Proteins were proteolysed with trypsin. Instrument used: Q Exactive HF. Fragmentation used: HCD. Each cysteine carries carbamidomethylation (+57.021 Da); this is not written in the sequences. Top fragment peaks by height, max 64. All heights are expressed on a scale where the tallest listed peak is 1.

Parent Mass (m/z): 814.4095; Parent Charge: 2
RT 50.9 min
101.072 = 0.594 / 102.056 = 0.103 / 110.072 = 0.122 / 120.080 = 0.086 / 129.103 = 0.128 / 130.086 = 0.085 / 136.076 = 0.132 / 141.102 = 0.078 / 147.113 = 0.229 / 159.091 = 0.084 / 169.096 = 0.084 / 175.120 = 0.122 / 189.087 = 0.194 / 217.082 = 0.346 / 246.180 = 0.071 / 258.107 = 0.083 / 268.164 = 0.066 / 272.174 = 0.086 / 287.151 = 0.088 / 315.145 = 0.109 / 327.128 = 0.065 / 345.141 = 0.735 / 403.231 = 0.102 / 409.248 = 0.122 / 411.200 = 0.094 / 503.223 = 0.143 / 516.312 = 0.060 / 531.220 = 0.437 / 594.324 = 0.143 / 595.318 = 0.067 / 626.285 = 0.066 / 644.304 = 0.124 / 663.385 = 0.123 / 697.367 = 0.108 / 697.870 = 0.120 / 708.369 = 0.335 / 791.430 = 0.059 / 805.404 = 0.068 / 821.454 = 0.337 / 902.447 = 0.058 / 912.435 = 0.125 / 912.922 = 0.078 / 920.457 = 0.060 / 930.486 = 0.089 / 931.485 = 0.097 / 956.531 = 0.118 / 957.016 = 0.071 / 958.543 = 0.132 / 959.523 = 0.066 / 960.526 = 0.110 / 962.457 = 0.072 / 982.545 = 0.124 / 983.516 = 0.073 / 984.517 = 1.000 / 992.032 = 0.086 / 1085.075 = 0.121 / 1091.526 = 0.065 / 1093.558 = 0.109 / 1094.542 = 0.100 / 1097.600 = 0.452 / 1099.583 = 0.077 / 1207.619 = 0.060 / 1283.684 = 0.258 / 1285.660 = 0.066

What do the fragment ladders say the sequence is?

From precursor m/z 814.4095 and charge 2+, the neutral mass comes to 1626.804 Da.

y ladder, starting at 19.018 for water plus a proton, read from the C-terminus:
y1 147.113: +128.095 = K
y2 246.180: +99.067 = V
y3 409.248: +163.068 = Y
y5 594.324: +185.076 = tentatively A + N, or G + Q, order unknown
y6 708.369: +114.045 = N
y7 821.454: +113.085 = L/I
y8 984.517: +163.063 = Y
y9 1097.600: +113.083 = L/I
y10 1283.684: +186.084 = W
Subtract the last y ion from the whole peptide (MH+): 344.13 = an unread stretch

The b series goes from the N-terminus, and its starting value is a proton (1.007):
b2 217.082: +216.075 = tentatively D + T, or E + S, order unknown
b3 345.141: +128.059 = Q
b4 531.220: +186.079 = W
b5 644.304: +113.084 = L/I
b7 920.457: +276.153 = tentatively L/I + Y, order unknown
b9 1091.526: +171.069 = tentatively G + N, order unknown

Between the cleavages of b 1091.526 and y 594.324, by the precursor mass: 57.03 = G
Between the cleavages of b 1091.526 and y 409.248, by the precursor mass: 128.04 = Q

Reading, N- to C-terminus: (216.075 Da)QWLYLNGQYVK (unresolved stretches are given as masses). L is written for L/I.

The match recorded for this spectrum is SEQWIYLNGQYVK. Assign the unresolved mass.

SE accounts for the 216.075 gap (calc. 216.075).
The whole peptide comes to 1626.804 Da, against 1626.804 measured.

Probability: 99%
Peak assignments: y1+ 147.113 | y2+ 246.180 | y3+ 409.248 | y5+ 594.324 | y6+ 708.369 | y7+ 821.454 | y8+ 984.517 | y9+ 1097.600 | y10+ 1283.684 | b2+ 217.082 | b3+ 345.141 | b4+ 531.220 | b5+ 644.304 | b7+ 920.457 | b9+ 1091.526 | y1-H2O+ 129.103 | y1-NH3+ 130.086 | b3-H2O+ 327.128 | b7-H2O+ 902.447 | a2+ 189.087 | a4+ 503.223 | p-H2O++ 805.404 | EQ internal 258.107 | QW-CO internal 287.151 | QW internal 315.145 | imm(Q) 101.072 | imm(E) 102.056 | imm(Y) 136.076 | imm(W) 159.091